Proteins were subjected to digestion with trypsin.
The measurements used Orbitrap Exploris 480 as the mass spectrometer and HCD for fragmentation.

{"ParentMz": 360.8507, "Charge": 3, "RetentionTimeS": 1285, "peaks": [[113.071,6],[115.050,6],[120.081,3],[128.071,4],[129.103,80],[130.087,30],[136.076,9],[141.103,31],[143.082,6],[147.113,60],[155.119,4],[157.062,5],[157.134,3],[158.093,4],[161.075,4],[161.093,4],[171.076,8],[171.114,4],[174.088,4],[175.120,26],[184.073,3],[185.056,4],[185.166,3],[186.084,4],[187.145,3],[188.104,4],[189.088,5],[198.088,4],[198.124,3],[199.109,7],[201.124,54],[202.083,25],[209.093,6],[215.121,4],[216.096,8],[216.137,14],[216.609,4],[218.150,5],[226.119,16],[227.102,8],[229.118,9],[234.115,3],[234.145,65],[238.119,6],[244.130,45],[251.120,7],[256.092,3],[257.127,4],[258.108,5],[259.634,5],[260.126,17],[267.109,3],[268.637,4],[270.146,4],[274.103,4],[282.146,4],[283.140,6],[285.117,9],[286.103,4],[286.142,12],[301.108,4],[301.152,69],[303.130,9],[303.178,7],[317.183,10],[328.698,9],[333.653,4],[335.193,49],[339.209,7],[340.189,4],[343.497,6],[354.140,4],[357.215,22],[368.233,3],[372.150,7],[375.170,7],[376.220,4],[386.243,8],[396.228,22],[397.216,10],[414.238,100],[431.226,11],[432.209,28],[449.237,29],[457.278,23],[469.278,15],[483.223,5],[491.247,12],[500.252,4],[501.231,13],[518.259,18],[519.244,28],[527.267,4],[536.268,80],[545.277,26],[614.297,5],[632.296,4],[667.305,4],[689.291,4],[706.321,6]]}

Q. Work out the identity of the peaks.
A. 147.113: y1+ +K, 234.145: y2+ +S, 335.193: y3+ +T, 449.237: y4+ +N, 536.268: y5+ +S, 268.637: y5++, 667.305: y6+ +M, 244.130: b2+ +KD, 357.215: b3+ +L, 414.238: b4+ +G, 545.277: b5+ +M, 129.103: y1-H2O+, 130.087: y1-NH3+, 317.183: y3-H2O+, 431.226: y4-H2O+, 432.209: y4-NH3+, 216.609: y4-NH3++, 518.259: y5-H2O+, 519.244: y5-NH3+, 259.634: y5-H2O++, 260.126: y5-NH3++, 706.321: y7-H2O+, 226.119: b2-H2O+, 227.102: b2-NH3+, 340.189: b3-NH3+, 396.228: b4-H2O+, 199.109: b4-NH3++, 527.267: b5-H2O+, 614.297: b6-H2O+, 216.137: a2+, 386.243: a4+, 161.093: internal-TS-CO, 171.076: internal-TS-H2O, 171.114: internal-LG, 174.088: internal-SN-CO, 184.073: internal-SN-H2O, 189.088: internal-TS, 201.124: internal-DL-CO, 202.083: internal-SN, 229.118: internal-DL, 286.142: internal-DLG, 303.130: internal-SNT

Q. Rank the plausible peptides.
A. KDLGMSNTSK
Conf.: 99%

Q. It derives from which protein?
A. Sex-specific storage-protein 1 (SP1, P09179), residues 700 to 709; it is shared, with other genes numbering 1.

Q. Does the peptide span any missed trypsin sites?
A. No cut occurred after K1, so the count is 1.

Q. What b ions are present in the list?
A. b2, b3, b4 and b5.

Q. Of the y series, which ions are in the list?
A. y1, y2, y3, y4, y5 and y6.